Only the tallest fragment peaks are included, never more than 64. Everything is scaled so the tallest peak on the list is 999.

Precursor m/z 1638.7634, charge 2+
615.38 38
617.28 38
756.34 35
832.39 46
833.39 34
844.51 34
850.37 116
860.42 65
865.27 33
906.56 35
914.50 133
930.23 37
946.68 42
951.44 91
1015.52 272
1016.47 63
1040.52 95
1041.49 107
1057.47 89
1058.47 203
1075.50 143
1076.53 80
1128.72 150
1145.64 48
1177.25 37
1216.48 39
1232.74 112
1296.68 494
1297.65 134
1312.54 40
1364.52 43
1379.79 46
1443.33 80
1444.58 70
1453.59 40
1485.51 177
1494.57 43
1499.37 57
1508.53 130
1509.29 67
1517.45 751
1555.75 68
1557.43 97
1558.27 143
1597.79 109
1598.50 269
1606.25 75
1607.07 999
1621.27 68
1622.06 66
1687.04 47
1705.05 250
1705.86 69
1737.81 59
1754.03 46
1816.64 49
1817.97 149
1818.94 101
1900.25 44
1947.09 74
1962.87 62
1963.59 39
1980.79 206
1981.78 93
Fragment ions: 756.34 (y6); 914.50 (y8 +GT); 1015.52 (y9 +T); 1128.72 (y10 +I); 1296.68 (y12 +PA); 1817.97 (y16); 1947.09 (y17 +E); 1517.45 (y27 2+); 860.42 (b7); 1075.50 (b9 +SQ); 1980.79 (b17); 615.38 (b5-H2O); 1057.47 (b9-H2O); 1058.47 (b9-NH3); 1312.54 (b12-H2O); 1555.75 (b14-NH3); 1962.87 (b17-H2O); 832.39 (a7); 1016.47 (y9 M+1); 1076.53 (b9 M+1); 1297.65 (y12 M+1); 1818.94 (y16 M+1); 1981.78 (b17 M+1)
Sequences that fit:
1. NEPEYNISQPGTEIFNM(+15.99)PAITGTGLM(+15.99)TYR (confidence 90%)
Modifications: oxidation on M17 and oxidation on M26; Theoretical neutral mass: 3275.5115 Da; Precursor error: +0.2 ppm; Share of listed intensity explained: 46%; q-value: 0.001; Source protein: Nuclear receptor corepressor 2 (NCOR2, Q9Y618); Position in protein: 2297-2325; Observed mass: 3275.512 Da; Residues the ladder does not order: N1-E2, P3-I7, S8-Q9, P10-T12, I14-M17, P18-A19, G22-T23, G24-R29

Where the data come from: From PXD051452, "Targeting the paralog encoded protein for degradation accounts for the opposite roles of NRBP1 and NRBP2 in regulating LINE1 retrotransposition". The sample analysed here came from Homo sapiens. Conditions of this sample: strain: MCF-7; material: cells; extract: immunoprecipitate, in-gel trypsin digest. Digestion: trypsin. Expect fragment mass errors of up to 0.5 m/z.